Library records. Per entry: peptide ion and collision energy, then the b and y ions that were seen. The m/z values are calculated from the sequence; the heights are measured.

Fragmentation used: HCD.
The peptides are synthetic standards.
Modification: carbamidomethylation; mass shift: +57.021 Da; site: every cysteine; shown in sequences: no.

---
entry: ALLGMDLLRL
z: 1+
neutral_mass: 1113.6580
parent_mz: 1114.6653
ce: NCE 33
mz: [132.102, 185.128, 288.203, 298.213, 355.234, 401.287, 486.274, 514.371, 601.301, 629.398, 714.385, 760.439, 817.460, 827.470, 930.544, 983.571]
intensity: [1.2, 9.7, 10.4, 8.7, 11.3, 28.5, 4.3, 100.0, 33.8, 6.5, 16.2, 2.1, 5.8, 4.0, 6.7, 25.2]
ann: ["y1", "b2", "y2", "b3", "b4", "y3", "b5", "y4", "b6", "y5", "b7", "y6", "y7", "b8", "y8", "b9"]

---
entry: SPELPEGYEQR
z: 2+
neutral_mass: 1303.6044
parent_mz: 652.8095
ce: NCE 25
mz: [175.119, 185.092, 303.178, 314.135, 427.219, 439.704, 496.246, 524.271, 595.283, 609.293, 653.314, 781.348, 878.400, 991.484, 1120.527]
intensity: [2.5, 5.1, 1.1, 18.5, 12.8, 6.5, 2.6, 1.6, 4.4, 5.8, 100.0, 2.4, 37.5, 4.2, 1.6]
ann: ["y1", "b2", "y2", "b3", "b4", "y7^2", "y8^2", "b5", "y4", "y10^2", "b6", "y6", "y7", "y8", "y9"]

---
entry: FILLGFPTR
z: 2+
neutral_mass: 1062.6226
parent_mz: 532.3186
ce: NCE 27
mz: [175.119, 261.160, 276.167, 345.700, 373.219, 374.244, 402.242, 458.784, 487.328, 520.288, 544.349, 577.309, 690.393, 803.477, 916.561]
intensity: [1.1, 64.0, 0.2, 1.2, 11.3, 37.4, 5.7, 0.8, 3.3, 10.9, 1.2, 91.3, 58.2, 100.0, 2.7]
ann: ["y1", "b2", "y2", "y6^2", "y3", "b3", "y7^2", "y8^2", "b4", "y4", "b5", "y5", "y6", "y7", "y8"]

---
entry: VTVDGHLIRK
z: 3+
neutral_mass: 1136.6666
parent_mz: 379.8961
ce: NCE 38
mz: [147.113, 201.123, 303.214, 333.724, 362.235, 416.298, 419.748, 529.382, 666.441, 723.462, 838.489]
intensity: [42.8, 34.6, 25.3, 35.1, 19.6, 42.7, 22.5, 100.0, 18.4, 78.9, 92.6]
ann: ["y1", "b2", "y2", "y5^2", "y6^2", "y3", "y7^2", "y4", "y5", "y6", "y7"]